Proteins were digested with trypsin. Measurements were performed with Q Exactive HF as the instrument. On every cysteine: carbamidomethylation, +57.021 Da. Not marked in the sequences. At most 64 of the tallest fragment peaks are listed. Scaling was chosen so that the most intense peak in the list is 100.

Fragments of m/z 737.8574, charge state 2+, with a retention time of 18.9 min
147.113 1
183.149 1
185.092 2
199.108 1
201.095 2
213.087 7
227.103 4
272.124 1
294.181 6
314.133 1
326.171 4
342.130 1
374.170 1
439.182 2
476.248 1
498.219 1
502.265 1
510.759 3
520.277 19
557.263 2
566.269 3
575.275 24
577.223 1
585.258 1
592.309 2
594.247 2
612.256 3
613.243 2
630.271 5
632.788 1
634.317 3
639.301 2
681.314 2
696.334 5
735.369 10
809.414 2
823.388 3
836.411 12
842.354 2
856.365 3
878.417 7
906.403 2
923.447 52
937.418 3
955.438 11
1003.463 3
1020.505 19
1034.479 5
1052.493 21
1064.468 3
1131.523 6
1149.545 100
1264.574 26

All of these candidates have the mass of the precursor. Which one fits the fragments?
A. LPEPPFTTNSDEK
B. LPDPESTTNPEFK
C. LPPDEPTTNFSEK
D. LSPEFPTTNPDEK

The answer is LPDPESTTNPEFK, option B. How many b and y ions does each candidate match? 4 for A, 16 for B, 6 for C and 2 for D.

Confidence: confident
Annotated peaks: 147.113 -> y1; 183.149 -> a2; 185.092 -> int PD-CO; 199.108 -> int PE-CO; 213.087 -> int PD; 227.103 -> int PE; 294.181 -> y2; 314.133 -> int PES; 326.171 -> b3; 342.130 -> int DPE; 374.170 -> int PEF; 439.182 -> int PDPE; 502.265 -> y4-H2O; 520.277 -> y4; 566.269 -> y10-H2O^2+; 575.275 -> y10^2+; 630.271 -> int PESTTN; 632.788 -> y11^2+; 634.317 -> y5; 639.301 -> b6; 681.314 -> y12^2+; 735.369 -> y6; 823.388 -> b8-H2O; 836.411 -> y7; 923.447 -> y8; 937.418 -> b9-H2O; 955.438 -> b9; 1034.479 -> b10-H2O; 1052.493 -> b10; 1131.523 -> y10-H2O; 1149.545 -> y10; 1264.574 -> y11